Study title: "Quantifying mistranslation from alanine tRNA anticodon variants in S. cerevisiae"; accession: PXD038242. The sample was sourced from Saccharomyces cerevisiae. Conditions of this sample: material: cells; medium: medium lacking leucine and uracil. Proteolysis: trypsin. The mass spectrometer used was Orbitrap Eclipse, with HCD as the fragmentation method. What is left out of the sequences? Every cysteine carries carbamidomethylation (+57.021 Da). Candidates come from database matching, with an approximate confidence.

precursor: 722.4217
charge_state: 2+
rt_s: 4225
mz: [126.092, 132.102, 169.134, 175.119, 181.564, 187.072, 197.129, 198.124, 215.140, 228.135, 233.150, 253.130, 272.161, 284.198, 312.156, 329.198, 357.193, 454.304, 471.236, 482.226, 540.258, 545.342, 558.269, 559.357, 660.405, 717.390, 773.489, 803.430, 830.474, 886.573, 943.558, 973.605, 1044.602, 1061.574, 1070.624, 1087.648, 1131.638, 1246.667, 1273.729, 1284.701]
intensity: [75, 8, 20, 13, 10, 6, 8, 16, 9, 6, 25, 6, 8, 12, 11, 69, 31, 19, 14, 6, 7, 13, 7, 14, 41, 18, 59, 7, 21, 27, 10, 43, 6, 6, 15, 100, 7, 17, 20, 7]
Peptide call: K[Acetyl]WNSLLTTK[Acetyl]LR (very likely)
Monoisotopic mass: 1442.8245 Da
Backbone bonds with an ion: 8 of 10
Protein match: Cysteine proteinase 1, mitochondrial (LAP3, Q01532)
Location: 204-214
Neutral mass: 1442.829 Da
Interpreted peaks:
- y9, 1087.648
- immonium K(ac)-NH3, 126.092
- a2, 329.198
- y6, 773.489
- y8, 973.605
- y5, 660.405
- b2, 357.193
- y7, 886.573
- y10, 1273.729
- y9-NH3, 1070.624
- b3, 471.236
- y4, 559.357
- y1, 175.119
- internal K[Acetyl]L, 284.198
- internal LT, 215.140
- internal TK[Acetyl], 272.161
- internal LT-H2O, 197.129
- b4-H2O, 540.258
- b4, 558.269